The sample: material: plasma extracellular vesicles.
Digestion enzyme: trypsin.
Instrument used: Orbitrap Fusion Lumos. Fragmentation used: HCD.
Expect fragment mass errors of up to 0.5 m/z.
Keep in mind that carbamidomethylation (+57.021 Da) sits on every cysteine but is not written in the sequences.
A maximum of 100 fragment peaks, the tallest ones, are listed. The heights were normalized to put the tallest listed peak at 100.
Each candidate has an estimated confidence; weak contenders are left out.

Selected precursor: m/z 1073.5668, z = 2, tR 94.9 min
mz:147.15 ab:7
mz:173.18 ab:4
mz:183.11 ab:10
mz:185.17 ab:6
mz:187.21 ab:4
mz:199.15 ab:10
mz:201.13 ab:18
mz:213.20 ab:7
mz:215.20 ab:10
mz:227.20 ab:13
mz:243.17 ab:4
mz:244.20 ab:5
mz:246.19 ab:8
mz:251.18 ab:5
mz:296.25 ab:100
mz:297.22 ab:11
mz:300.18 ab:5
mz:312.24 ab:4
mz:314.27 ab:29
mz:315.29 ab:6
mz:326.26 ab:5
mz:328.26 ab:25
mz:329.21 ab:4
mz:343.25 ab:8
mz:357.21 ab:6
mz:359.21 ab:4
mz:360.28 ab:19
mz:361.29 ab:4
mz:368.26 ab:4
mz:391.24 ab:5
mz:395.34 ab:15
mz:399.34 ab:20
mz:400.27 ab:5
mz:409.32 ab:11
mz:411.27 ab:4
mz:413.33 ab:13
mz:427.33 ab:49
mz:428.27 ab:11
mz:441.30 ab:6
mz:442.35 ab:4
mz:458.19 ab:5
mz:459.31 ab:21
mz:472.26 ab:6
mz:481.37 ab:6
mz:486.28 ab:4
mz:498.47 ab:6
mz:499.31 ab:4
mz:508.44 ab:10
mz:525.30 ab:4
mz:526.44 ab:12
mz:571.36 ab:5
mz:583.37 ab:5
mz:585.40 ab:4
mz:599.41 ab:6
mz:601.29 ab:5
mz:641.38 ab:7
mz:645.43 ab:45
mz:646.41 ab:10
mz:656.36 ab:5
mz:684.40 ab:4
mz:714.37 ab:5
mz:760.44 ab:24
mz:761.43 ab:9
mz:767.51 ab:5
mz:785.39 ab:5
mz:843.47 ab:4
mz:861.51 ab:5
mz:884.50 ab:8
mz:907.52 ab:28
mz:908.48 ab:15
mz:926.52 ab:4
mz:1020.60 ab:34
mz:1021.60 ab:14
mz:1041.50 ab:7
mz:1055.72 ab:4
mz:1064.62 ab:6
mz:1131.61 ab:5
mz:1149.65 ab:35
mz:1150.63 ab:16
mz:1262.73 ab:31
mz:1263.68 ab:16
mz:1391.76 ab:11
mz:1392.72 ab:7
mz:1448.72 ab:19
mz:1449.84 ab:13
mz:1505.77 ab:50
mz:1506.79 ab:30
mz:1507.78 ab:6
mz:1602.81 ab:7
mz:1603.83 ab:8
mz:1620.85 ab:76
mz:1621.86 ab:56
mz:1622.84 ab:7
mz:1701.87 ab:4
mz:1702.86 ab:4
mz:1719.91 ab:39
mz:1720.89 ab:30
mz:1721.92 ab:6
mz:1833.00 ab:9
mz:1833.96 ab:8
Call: VTILVDGGELELFDGEVNVK - 0.99
Molecular formula: C96H156N22O33
Calculated mass: 2145.1205 Da
Share of listed intensity explained: 77%
Cleavages seen: 17 of 19
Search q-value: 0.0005
Order taken from the database: V1-T2, G15-E16
Peak labels: 296.25 is b3-H2O+, 1620.85 is y15+, 1621.86 is y15+ iso1, 1505.77 is y14+, 427.33 is b4+, 645.43 is y6+, 1719.91 is y16+, 1149.65 is y10+, 1020.60 is y9+, 1262.73 is y11+, 1506.79 is y14+ iso1, 1720.89 is y16+ iso1, 314.27 is b3+, 907.52 is y8+, 760.44 is y7+, 459.31 is y4+, 399.34 is a4+, 360.28 is y3+, 1448.72 is y13+, 201.13 is b2+, 1263.68 is y11+ iso1, 1150.63 is y10+ iso1, 908.48 is y8+ iso1, 1021.60 is y9+ iso1, 1449.84 is y13+ iso1, 526.44 is b5+, 1391.76 is y12+, 428.27 is b4+ iso1, 409.32 is b4-H2O+, 183.11 is b2-H2O+, 508.44 is b5-H2O+, 646.41 is y6+ iso1, 761.43 is y7+ iso1, 1833.00 is y17+, 343.25 is y3-NH3+, 884.50 is b9+, 246.19 is y2+, 1833.96 is y17+ iso1, 1602.81 is y15-H2O+, 147.15 is y1+, 1392.72 is y12+ iso1, 641.38 is b6+, 498.47 is a5+, 1064.62 is parent-H2O++, 441.30 is y4-H2O+, 571.36 is y5-NH3+, 1131.61 is y10-H2O+, 1701.87 is y16-H2O+, 173.18 is a2+, 361.29 is y3+ iso1